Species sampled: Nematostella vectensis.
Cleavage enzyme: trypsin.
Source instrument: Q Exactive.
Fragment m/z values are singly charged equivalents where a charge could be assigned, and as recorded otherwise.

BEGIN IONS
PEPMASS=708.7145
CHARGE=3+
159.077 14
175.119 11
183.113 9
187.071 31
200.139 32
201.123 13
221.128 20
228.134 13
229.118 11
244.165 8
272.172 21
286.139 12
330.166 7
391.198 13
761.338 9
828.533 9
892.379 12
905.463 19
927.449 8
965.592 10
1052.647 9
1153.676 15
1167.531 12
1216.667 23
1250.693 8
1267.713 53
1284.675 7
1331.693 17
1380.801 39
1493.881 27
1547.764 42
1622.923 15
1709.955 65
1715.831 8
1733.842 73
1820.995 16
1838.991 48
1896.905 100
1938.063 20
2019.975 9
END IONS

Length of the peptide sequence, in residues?
Residue count: 19.

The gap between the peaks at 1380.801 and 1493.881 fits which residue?
Gap of 113.080 observed, consistent with residue mass 113.084 for leucine or isoleucine (L/I).

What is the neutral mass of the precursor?
First m/z − 1.00728, then × 3: 2123.122 Da.

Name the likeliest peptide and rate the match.
GEVESELINTSHTNVLLLR
Certainty: confident, 99%

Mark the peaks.
159.077 is a2, 175.119 is y1, 187.071 is b2, 200.139 is internal IN-28, 201.123 is internal EV-28, 228.134 is internal IN, 229.118 is internal EV, 286.139 is b3, 330.166 is internal SEL, 828.533 is y7, 965.592 is y8, 1153.676 is y10, 1250.693 is y11-17, 1267.713 is y11, 1380.801 is y12, 1493.881 is y13, 1622.923 is y14, 1709.955 is y15, 1820.995 is y16-18, 1838.991 is y16, 1938.063 is y17

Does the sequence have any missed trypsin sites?
Zero missed sites.